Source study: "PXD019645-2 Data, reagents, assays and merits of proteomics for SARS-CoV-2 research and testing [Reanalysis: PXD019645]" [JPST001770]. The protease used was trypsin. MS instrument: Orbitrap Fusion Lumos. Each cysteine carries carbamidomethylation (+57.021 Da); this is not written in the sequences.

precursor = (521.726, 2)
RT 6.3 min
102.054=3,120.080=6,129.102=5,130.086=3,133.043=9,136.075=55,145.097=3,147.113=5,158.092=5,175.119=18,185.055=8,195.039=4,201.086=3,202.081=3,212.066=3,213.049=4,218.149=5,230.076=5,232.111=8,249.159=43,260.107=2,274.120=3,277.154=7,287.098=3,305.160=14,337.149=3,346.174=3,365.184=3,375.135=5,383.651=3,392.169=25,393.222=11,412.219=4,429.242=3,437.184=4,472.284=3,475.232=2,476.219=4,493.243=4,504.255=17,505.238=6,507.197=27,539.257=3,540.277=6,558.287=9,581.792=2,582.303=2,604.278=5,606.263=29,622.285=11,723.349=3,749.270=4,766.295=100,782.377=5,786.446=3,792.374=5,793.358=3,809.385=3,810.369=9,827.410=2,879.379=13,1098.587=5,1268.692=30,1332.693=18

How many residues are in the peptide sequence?
Residue count: 8.

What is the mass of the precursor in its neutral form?
With 1.00728 as the proton mass, (m/z − 1.00728) × 2 = 1041.437 Da.

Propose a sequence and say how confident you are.
YLCVDCGR (confidence 0.99)

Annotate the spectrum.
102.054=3 none,120.080=6 none,129.102=5 none,130.086=3 none,133.043=9 imm(C(cam)),136.075=55 imm(Y),145.097=3 none,147.113=5 none,158.092=5 y1-17,175.119=18 y1,185.055=8 none,195.039=4 none,201.086=3 none,202.081=3 none,212.066=3 none,213.049=4 none,218.149=5 none,230.076=5 none,232.111=8 int. CV-28,249.159=43 a2,260.107=2 int. CV,274.120=3 int. LC,277.154=7 b2,287.098=3 none,305.160=14 none,337.149=3 none,346.174=3 none,365.184=3 none,375.135=5 y6-17(2+),383.651=3 y6(2+),392.169=25 y3,393.222=11 none,412.219=4 none,429.242=3 none,437.184=4 b3,472.284=3 none,475.232=2 none,476.219=4 none,493.243=4 none,504.255=17 none,505.238=6 none,507.197=27 y4,539.257=3 none,540.277=6 none,558.287=9 none,581.792=2 none,582.303=2 none,604.278=5 none,606.263=29 y5,622.285=11 none,723.349=3 none,749.270=4 y6-17,766.295=100 y6,782.377=5 none,786.446=3 none,792.374=5 none,793.358=3 none,809.385=3 none,810.369=9 none,827.410=2 none,879.379=13 y7,1098.587=5 none,1268.692=30 none,1332.693=18 none